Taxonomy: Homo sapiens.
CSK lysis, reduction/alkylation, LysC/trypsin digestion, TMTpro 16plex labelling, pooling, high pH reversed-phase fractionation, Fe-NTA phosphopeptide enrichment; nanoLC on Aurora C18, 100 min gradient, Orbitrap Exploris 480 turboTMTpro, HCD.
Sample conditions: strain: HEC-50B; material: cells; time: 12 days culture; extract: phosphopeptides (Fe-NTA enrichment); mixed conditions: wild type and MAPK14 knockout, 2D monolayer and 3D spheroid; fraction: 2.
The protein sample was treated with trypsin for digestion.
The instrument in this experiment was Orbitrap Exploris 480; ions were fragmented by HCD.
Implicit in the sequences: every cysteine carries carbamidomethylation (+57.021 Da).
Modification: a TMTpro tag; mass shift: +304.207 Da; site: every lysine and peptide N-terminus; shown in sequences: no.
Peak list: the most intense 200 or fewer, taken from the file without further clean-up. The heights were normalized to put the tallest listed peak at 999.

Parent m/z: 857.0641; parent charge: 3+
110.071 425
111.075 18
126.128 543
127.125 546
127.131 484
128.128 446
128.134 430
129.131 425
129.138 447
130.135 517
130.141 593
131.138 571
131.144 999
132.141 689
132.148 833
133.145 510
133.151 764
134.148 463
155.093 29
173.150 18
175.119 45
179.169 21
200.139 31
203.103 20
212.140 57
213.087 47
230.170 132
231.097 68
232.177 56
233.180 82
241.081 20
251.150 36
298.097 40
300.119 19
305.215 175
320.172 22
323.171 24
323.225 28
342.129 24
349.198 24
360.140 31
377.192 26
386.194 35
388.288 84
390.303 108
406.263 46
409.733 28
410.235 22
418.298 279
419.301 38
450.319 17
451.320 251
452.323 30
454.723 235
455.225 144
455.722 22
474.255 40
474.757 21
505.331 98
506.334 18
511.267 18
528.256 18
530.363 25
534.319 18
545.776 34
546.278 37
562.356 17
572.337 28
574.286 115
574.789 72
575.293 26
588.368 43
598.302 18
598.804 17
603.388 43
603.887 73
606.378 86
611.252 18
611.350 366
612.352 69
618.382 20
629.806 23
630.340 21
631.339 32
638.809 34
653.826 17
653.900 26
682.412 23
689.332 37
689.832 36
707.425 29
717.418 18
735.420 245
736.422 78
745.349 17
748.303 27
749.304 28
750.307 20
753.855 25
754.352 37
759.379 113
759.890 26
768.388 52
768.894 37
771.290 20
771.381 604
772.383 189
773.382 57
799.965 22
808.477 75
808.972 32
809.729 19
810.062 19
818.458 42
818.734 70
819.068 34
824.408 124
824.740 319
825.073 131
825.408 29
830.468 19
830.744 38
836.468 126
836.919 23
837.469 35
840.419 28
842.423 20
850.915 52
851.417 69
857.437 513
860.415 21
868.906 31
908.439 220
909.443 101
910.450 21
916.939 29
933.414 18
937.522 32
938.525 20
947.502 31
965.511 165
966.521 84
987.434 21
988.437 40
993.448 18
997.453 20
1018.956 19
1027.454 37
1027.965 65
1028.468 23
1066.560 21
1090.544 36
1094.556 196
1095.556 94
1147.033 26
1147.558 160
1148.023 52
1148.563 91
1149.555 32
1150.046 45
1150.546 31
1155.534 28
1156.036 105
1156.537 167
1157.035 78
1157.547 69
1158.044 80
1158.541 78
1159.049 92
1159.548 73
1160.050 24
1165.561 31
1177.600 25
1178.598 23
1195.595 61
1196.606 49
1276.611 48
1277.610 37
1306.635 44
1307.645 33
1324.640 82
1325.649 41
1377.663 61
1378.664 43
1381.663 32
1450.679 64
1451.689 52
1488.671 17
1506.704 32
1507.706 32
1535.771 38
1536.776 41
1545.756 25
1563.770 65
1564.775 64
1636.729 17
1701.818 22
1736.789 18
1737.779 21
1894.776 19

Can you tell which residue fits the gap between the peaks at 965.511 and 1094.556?
The gap amounts to 129.045; the matching residue is glutamate (E) at residue mass 129.043.

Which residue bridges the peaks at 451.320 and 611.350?
The residue matching the gap of 160.030 is cysteine (C) with carbamidomethylation, residue mass 160.031.

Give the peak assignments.
- y1 +K, 451.32
- y2 +C, 611.35
- y3 +C, 771.38
- y3^2+, 386.19
- y4 +H, 908.44
- y4^2+, 454.72
- y5^2+ +L, 511.27
- b1 +I, 418.30
- b2 +S, 505.33
- b3 +T, 606.38
- b4 +E, 735.42
- b5 +T, 836.47
- b6 +E, 965.51
- b7 +E, 1094.56
- b8 +T, 1195.60
- b9 +E, 1324.64
- b10 +G, 1381.66
- y3-17, 754.35
- y6-98, 1090.54
- y6-98^2+, 545.78
- y7-98, 1147.56
- y7-98^2+, 574.29
- y8-98, 1276.61
- y8-98^2+, 638.81
- y9-98, 1377.66
- y9-98^2+, 689.33
- y10-98, 1506.70
- y10-98^2+, 753.86
- y12-98, 1736.79
- y12-98^2+, 868.91
- y13-98^2+, 933.41
- y15-98^2+, 1027.45
- b3-18, 588.37
- b5-18, 818.46
- b6-18, 947.50
- b8-18, 1177.60
- b9-18, 1306.64
- b11-98, 1450.68
- b12-98, 1563.77
- b13-98^2+, 850.92
- a1, 390.30
- a4, 707.43
- a5, 808.48
- a6, 937.52
- a7, 1066.56
- p-98^3+, 824.41
- int(TE-28), 203.10
- int(TE-18), 213.09
- int(TE), 231.10
- int(LH), 251.15
- int(HC), 298.10
- int(ETE-18), 342.13
- int(ETE), 360.14
- immonium H, 110.07
- cleaved tag, 305.22
- tag reporter, 126.13
- tag reporter, 127.13
- tag reporter, 127.13
- tag reporter, 128.13
- tag reporter, 128.13
- tag reporter, 129.13
- tag reporter, 129.14
- tag reporter, 130.14
- tag reporter, 130.14
- tag reporter, 131.14
- tag reporter, 131.14
- tag reporter, 132.14
- tag reporter, 132.15
- tag reporter, 133.15
- tag reporter, 133.15
- tag reporter, 134.15
- immonium H isotope, 111.08
- b1 isotope, 419.30
- y1 isotope, 452.32
- y4^2+ isotope, 455.23
- y4^2+ 2nd isotope, 455.72
- b2 isotope, 506.33
- y6-98^2+ isotope, 546.28
- y7-98^2+ isotope, 574.79
- y7-98^2+ 2nd isotope, 575.29
- y2 isotope, 612.35
- y9-98^2+ isotope, 689.83
- b4 isotope, 736.42
- y3 isotope, 772.38
- y3 2nd isotope, 773.38
- p-98^3+ isotope, 824.74
- p-98^3+ 2nd isotope, 825.07
- p-98^3+ 3rd isotope, 825.41
- b5 isotope, 837.47
- b13-98^2+ isotope, 851.42
- y4 isotope, 909.44
- y4 2nd isotope, 910.45
- a6 isotope, 938.53
- b6 isotope, 966.52
- b7 isotope, 1095.56
- y7-98 isotope, 1148.56
- b8-18 isotope, 1178.60
- b8 isotope, 1196.61
- y8-98 isotope, 1277.61
- b9-18 isotope, 1307.65
- b9 isotope, 1325.65
- y9-98 isotope, 1378.66
- b11-98 isotope, 1451.69
- y10-98 isotope, 1507.71
- b12-98 isotope, 1564.78
- y12-98 isotope, 1737.78

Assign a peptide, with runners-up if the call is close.
ISTETEETEGS[Phospho]LHCCK
Estimated confidence: 99%

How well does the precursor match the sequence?
Error -1.1 ppm vs. calculated m/z 857.0651.

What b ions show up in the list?
b1, b2, b3, b4, b5, b6, b7, b8, b9 and b10.

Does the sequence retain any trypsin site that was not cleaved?
There are none.